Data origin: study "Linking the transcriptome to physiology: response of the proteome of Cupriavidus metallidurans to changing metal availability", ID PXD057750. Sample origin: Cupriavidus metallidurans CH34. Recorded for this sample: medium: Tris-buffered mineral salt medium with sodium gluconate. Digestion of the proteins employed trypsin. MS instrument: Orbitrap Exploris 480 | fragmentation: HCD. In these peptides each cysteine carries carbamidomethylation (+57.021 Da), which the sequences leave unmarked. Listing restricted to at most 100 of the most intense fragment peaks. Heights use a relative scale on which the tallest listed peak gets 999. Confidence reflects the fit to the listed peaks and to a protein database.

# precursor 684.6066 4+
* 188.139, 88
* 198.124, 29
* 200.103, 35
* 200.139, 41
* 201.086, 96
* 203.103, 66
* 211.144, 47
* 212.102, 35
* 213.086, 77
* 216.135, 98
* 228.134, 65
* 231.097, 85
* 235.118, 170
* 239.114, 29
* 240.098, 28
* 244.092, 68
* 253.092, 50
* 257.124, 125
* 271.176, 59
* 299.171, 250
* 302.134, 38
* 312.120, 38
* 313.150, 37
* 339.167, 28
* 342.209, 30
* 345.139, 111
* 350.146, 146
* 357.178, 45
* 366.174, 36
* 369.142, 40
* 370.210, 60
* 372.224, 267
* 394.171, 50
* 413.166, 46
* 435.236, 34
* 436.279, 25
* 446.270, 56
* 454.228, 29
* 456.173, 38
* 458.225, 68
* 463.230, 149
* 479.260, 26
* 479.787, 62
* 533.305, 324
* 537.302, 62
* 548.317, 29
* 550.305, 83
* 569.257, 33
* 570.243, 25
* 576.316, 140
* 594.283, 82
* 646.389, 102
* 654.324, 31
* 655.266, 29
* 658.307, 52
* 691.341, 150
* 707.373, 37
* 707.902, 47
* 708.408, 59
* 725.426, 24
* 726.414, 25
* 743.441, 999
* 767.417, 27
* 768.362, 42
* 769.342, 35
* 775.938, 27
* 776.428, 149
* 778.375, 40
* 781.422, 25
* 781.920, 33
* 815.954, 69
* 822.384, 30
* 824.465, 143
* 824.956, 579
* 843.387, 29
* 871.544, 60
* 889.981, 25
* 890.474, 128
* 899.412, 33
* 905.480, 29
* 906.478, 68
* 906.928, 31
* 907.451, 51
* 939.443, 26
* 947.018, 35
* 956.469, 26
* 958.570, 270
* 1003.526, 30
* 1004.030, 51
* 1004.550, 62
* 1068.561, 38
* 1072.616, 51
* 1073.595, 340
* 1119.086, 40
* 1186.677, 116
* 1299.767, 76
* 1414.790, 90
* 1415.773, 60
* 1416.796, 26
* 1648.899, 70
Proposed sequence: LGQAETENLMPHDLIN(+0.98)SKPISSAIR - 99%
Modified residues: deamidation on N16 | Chemical formula: C117H195N33O40S | Calculated monoisotopic mass: 2734.3960 Da | Mass error: +0.5 ppm | Backbone bonds with an ion: 19 of 24 | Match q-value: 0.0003 | Taxon: Cupriavidus metallidurans | Measured neutral mass: 2734.397 Da | Residues the ladder does not order: L1-Q3, S22-R25
Identified fragments: internal SK-CO at 188.139; internal SK-H2O at 198.124; internal QA at 200.103; internal NL-CO at 200.139; internal AE at 201.086; internal ET-CO at 203.103; internal PI at 211.144; internal ET-H2O at 213.086; internal SK at 216.135; internal NL at 228.134; internal ET at 231.097; internal PH at 235.118; internal EN at 244.092; internal HD at 253.092; internal GQA at 257.124; a(3) at 271.176; b(3) at 299.171; internal AET at 302.134; internal ENL-H2O at 339.167; internal TEN at 345.139; internal PHD at 350.146; internal ENL at 357.178; b(4) at 370.210; y(7)(2+) at 372.224; y(4) at 446.270; internal TENL at 458.225; internal PHDL at 463.230; internal HDLI at 479.260; y(9)(2+) at 479.787; y(5) at 533.305; y(10)(2+) at 537.302; y(15)(3+) at 550.305; internal PHDLI at 576.316; y(6) at 646.389; internal PHDLIN(+0.98) at 691.341; y(13)(2+) at 707.902; y(13)(2+)+i at 708.408; y(7)-H2O at 725.426; y(7)-NH3 at 726.414; y(7) at 743.441; y(14)-H2O(2+) at 767.417; y(14)(2+) at 776.428; y(15)-H2O(2+) at 815.954; y(15)(2+) at 824.956; b(8) at 843.387; y(8) at 871.544; y(16)(2+) at 890.474; b(9)-NH3 at 939.443; y(17)(2+) at 947.018; b(9) at 956.469; y(9) at 958.570; y(18)(2+) at 1004.030; y(19)(2+) at 1068.561; y(10) at 1073.595; y(20)(2+) at 1119.086; y(11) at 1186.677; y(12) at 1299.767; y(13) at 1414.790; y(15) at 1648.899